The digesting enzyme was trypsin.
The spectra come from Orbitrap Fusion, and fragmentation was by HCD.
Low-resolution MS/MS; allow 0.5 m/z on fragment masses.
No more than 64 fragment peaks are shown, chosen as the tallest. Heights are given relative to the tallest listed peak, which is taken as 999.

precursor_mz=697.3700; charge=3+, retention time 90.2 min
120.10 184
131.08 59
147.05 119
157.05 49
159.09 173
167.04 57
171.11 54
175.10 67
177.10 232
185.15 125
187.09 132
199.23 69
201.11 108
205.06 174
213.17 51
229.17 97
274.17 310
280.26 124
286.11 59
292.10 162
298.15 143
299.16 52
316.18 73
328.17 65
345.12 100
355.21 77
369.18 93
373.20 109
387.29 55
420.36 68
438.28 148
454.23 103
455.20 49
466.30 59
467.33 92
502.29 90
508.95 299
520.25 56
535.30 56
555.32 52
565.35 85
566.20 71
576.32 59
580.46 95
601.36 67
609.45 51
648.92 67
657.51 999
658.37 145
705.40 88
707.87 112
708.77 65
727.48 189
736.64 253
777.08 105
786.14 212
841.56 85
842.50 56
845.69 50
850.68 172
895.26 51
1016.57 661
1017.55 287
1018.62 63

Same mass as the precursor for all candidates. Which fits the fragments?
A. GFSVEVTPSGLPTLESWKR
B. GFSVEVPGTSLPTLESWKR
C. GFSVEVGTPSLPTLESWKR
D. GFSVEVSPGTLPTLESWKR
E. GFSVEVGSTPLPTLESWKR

C
For the b and y ions, the match counts are 12 for A, 12 for B, 15 for C, 12 for D and 13 for E.

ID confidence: 99%
Fragment assignments:
immonium F 120.10
y1-H2O 157.05
immonium W 159.09
y1 175.10
a2 177.10
b2-H2O 187.09
b2 205.06
b3-H2O 274.17
y2-NH3 286.11
b3 292.10
b4-H2O 373.20
b5-H2O 502.29
y8^2+ 508.95
b5 520.25
y9^2+ 565.35
y4 576.32
b6-H2O 601.36
y11^2+ 657.51
y5 705.40
y12^2+ 707.87
y13-H2O^2+ 727.48
y13^2+ 736.64
y14-H2O^2+ or b8 777.08
y14^2+ 786.14
y15-H2O^2+ 841.56
y15^2+ 850.68
y8 1016.57
y8 M+1 1017.55